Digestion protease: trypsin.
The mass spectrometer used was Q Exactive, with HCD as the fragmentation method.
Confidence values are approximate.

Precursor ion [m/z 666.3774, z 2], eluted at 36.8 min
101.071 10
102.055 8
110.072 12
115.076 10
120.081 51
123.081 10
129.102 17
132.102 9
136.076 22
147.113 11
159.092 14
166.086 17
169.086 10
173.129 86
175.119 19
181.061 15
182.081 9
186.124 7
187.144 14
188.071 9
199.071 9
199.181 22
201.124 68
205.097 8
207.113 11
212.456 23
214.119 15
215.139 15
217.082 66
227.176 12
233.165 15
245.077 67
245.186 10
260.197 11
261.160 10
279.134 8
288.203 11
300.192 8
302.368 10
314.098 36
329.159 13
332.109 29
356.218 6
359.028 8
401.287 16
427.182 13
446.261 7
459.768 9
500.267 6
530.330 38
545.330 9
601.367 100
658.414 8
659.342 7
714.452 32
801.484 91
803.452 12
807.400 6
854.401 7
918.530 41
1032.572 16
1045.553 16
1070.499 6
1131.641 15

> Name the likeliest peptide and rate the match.
TVVNPYLVADLK
Certainty: probable

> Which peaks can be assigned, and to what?
- y1-H2O, 129.102
- immonium Y, 136.076
- y1, 147.113
- a2, 173.129
- b2, 201.124
- y2, 260.197
- b3, 300.192
- y4, 446.261
- y8++, 459.768
- y5, 545.330
- y6, 658.414
- internal-PYLVAD, 659.342
- y8, 918.530
- y9, 1032.572
- y10, 1131.641

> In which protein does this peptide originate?
Vitamin B12-dependent ribonucleotide reductase (C3928_08915, A0A2S6EYE6), residues 797 to 808 (not unique: other genes encoding it, 4).